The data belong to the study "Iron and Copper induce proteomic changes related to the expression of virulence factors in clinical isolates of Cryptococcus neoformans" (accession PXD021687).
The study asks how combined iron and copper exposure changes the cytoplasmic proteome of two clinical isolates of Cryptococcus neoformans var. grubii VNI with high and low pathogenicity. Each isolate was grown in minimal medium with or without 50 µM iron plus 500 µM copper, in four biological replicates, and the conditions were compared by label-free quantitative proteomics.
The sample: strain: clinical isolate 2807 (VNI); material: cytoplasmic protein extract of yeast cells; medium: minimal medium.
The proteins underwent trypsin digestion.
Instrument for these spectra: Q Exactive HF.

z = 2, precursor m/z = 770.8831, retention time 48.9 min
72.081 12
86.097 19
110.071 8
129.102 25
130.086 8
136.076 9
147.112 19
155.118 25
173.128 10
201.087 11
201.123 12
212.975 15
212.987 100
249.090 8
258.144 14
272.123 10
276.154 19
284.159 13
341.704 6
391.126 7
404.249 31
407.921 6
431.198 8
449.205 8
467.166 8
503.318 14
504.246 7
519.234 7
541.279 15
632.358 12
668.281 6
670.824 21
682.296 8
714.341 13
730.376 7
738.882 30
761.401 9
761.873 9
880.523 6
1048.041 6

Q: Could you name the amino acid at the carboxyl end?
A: That is lysine (K).

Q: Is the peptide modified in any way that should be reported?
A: Yes, this peptide has oxidation on M4.

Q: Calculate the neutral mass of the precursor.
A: 1539.752 Da; that is (m/z − 1.00728) times 2.

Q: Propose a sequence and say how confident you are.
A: LSTM[+15.9949]MSIEEVKEK
ID confidence: 95%
Other possibilities: n/a

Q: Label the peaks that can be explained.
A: Imm-V (72.081), Imm-L/I (86.097), y1-H2O (129.102), y1-NH3 (130.086), y1 (147.112), a2 (173.128), b2 (201.123), TM[+15.9949] internal (249.090), y2-H2O (258.144), y2 (276.154), b3-H2O (284.159), y3 (404.249), b4-H2O (431.198), b4 (449.205), y4 (503.318), y5 (632.358), y11^2 (670.824), y12^2 (714.341), precursor-CH4SO^2 (738.882), y6 (761.401), precursor-H2O^2 (761.873)

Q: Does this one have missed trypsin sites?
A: 1 found, after K11.

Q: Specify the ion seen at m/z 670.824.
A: The peak at m/z 670.824 is the ion y11^2, which here means the last 11 residues (TMMSIEEVKEK), charge 2+.